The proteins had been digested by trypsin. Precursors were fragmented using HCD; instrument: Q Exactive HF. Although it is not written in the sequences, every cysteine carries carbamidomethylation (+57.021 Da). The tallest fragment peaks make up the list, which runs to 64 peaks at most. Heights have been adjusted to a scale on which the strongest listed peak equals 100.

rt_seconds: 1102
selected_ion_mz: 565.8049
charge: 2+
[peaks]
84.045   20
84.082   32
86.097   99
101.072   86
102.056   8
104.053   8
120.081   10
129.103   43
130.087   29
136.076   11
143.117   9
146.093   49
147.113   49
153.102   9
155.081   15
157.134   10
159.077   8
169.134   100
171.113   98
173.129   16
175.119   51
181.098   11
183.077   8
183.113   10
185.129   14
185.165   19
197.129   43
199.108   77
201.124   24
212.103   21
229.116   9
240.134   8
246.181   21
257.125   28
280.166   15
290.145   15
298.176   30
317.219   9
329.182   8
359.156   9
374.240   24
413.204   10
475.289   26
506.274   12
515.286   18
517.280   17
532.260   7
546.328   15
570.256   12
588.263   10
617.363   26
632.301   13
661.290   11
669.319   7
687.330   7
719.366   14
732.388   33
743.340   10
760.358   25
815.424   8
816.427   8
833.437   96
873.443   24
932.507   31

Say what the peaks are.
[(147.113, "y_1 +K"), (246.181, "y_2 +V"), (317.219, "y_3 +A"), (374.240, "y_4 +G"), (475.289, "y_5 +T"), (546.328, "y_6 +A"), (617.363, "y_7 +A"), (732.388, "y_8 +D"), (833.437, "y_9 +T"), (932.507, "y_10 +V"), (515.286, "y_11++ +P"), (199.108, "b_2 +TP"), (298.176, "b_3 +V"), (129.103, "y_1-H2O"), (130.087, "y_1-NH3"), (815.424, "y_9-H2O"), (506.274, "y_11-H2O++"), (181.098, "b_2-H2O"), (280.166, "b_3-H2O"), (171.113, "a_2"), (329.182, "internal-TGAV"), (359.156, "internal-TDAA"), (413.204, "internal-PVTD"), (84.082, "Imm-K-NH3"), (816.427, "y_9-H2O 13C")]

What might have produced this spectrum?
TPVTDAATGAVK
Confidence in the match: 0.99